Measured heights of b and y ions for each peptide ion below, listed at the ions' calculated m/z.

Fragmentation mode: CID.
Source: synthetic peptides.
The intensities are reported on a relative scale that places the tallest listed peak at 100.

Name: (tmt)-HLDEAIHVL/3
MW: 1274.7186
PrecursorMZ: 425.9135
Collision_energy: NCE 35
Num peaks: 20
184.618 1 y3^2
231.170 13 y2
241.160 4 y4^2
298.174 60 b3^2
362.695 24 b4^2
367.229 32 b1
368.229 13 y3
398.714 31 y7^2
455.256 10 y8^2
480.313 6 b2
481.313 9 y4
523.285 100 b7^2
552.350 12 y5
572.819 13 b8^2
595.340 5 b3
681.393 15 y6
795.420 8 b5
796.420 10 y7
908.504 18 b6
909.504 8 y8

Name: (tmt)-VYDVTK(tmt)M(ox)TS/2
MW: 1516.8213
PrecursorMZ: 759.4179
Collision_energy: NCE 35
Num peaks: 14
329.239 19 b1
492.302 10 b2
582.855 48 b6^2
595.302 3 y8^2
607.329 100 b3
656.373 22 b7^2
706.397 39 b4
711.391 17 y4
807.445 6 b5
812.439 10 y5
911.507 50 y6
1026.534 9 y7
1164.703 2 b6
1189.597 22 y8

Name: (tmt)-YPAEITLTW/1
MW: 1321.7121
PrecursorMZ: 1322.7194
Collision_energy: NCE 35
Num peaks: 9
393.234 7 b1
490.286 2 b2
561.323 5 b3
690.366 42 b4
803.450 44 b5
904.498 55 b6
930.493 17 y8
1017.582 77 b7
1118.630 100 b8

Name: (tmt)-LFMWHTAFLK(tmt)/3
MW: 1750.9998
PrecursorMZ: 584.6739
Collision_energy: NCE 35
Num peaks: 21
318.718 1 y3^2
343.254 5 b1
376.276 55 y1
404.760 1 y5^2
472.754 51 b5^2
473.290 41 y6^2
489.360 66 y2
490.323 21 b2
523.278 99 b6^2
558.797 35 b7^2
566.329 17 y7^2
621.363 14 b3
632.331 66 b8^2
636.428 100 y3
688.873 35 b9^2
705.384 3 y9^2
707.465 68 y4
807.443 41 b4
808.513 73 y5
944.501 8 b5
945.572 4 y6

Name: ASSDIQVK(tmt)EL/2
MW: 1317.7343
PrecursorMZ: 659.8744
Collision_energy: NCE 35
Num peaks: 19
261.145 3 y2
361.135 6 b4
423.268 3 y5^2
474.219 24 b5
479.810 7 y6^2
529.806 34 b8^2
537.324 6 y7^2
580.840 23 y8^2
594.327 100 b9^2
602.278 27 b6
618.402 78 y3
624.356 4 y9^2
701.346 34 b7
717.471 37 y4
845.529 54 y5
958.613 7 y6
1058.604 15 b8
1073.640 3 y7
1160.672 9 y8

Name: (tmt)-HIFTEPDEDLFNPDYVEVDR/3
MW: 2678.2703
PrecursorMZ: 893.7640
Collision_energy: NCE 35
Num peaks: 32
480.313 2 b2
496.738 4 y8^2
518.257 6 y4
535.279 4 b7^2
553.759 4 y9^2
599.801 6 b8^2
617.325 6 y5
627.382 6 b3
657.314 100 b9^2
713.856 47 b10^2
728.429 9 b4
741.349 2 y12^2
780.389 9 y6
787.390 36 b11^2
805.870 2 y13^2
844.412 55 b12^2
857.472 26 b5
863.384 11 y14^2
911.910 4 y15^2
950.452 6 b14^2
954.525 11 b6
992.468 40 y8
1026.955 2 y17^2
1031.983 9 b15^2
1069.552 2 b7
1081.518 13 b16^2
1106.511 26 y9
1146.039 4 b17^2
1195.573 6 b18^2
1253.580 13 y10
1313.621 2 b9
1573.774 2 b11

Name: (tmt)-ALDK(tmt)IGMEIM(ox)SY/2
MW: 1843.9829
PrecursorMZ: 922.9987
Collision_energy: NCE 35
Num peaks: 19
301.207 6 b1
414.291 7 b2
416.149 11 y3
529.233 83 y4
594.365 18 b7^2
658.886 88 b8^2
715.428 100 b9^2
789.316 69 y6
832.462 43 b11^2
846.337 4 y7
886.576 14 b4
959.421 2 y8
999.660 23 b5
1056.682 7 b6
1187.722 12 b7
1316.679 52 y9
1429.849 12 b9
1431.706 4 y10
1544.790 4 y11

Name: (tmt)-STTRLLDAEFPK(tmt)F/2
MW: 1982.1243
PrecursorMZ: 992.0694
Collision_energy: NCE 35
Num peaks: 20
523.344 3 y2
608.840 2 b9^2
620.397 31 y3
675.399 4 b4
682.375 1 b10^2
730.901 1 b11^2
767.465 25 y4
783.448 2 y11^2
788.483 2 b5
896.508 4 y5
901.567 9 b6
909.530 27 b12^2
967.545 59 y6
1016.594 100 b7
1082.572 5 y7
1087.631 3 b8
1195.656 2 y8
1216.673 20 b9
1308.740 3 y9
1363.742 15 b10

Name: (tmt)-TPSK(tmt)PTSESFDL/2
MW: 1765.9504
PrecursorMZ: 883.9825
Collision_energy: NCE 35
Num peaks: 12
331.218 7 b1
515.303 1 b3
535.834 2 b6^2
579.350 3 b7^2
643.871 21 b8^2
687.387 15 b9^2
718.877 4 y11^2
760.922 13 b10^2
818.435 100 b11^2
872.561 4 b4
895.404 2 y8
1436.747 17 y11

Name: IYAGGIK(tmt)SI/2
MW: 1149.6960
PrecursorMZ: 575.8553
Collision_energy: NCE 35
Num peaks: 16
219.134 6 y2
277.155 35 b2
345.242 6 y4^2
348.192 19 b3
402.263 10 y6^2
405.213 6 b4
437.782 100 y7^2
462.235 39 b5
466.792 45 b7^2
510.308 87 b8^2
519.313 87 y8^2
689.476 13 y4
746.497 26 y5
803.519 55 y6
874.556 71 y7
932.577 10 b7

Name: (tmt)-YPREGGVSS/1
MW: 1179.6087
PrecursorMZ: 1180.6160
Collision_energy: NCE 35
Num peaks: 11
393.234 41 b1
490.286 2 b2
535.236 2 y6
646.387 33 b3
691.337 5 y7
775.430 42 b4
788.390 100 y8
832.451 10 b5
889.473 11 b6
988.541 21 b7
1075.573 86 b8